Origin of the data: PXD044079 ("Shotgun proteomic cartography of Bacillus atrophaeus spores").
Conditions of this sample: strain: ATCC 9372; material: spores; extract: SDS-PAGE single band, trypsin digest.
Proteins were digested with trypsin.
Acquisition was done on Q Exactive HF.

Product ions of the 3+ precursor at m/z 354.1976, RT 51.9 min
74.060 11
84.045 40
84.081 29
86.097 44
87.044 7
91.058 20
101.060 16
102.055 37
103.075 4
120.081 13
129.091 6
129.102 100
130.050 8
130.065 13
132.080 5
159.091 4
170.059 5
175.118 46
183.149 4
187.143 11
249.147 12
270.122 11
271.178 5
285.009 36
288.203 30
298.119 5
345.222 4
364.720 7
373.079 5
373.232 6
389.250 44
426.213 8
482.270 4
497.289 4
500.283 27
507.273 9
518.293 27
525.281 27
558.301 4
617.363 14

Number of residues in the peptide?
Residue count: 8.

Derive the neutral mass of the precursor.
That works out to 1059.571 Da: (m/z − 1.00728) × 3.

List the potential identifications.
EWKVETIR - 0.99

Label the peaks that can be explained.
- y1 +R, 175.118
- y2 +I, 288.203
- y3 +T, 389.250
- y4 +E, 518.293
- y5 +V, 617.363
- y6^2 +K, 373.232
- y2-NH3, 271.178
- y4-H2O, 500.283
- y6-NH3^2, 364.720
- b2-H2O, 298.119
- b3-H2O, 426.213
- b4-H2O, 525.281
- a1, 102.055
- immonium T, 74.060
- immonium E-H2O, 84.045
- immonium K-NH3, 84.081
- immonium L/I, 86.097
- immonium W, 159.091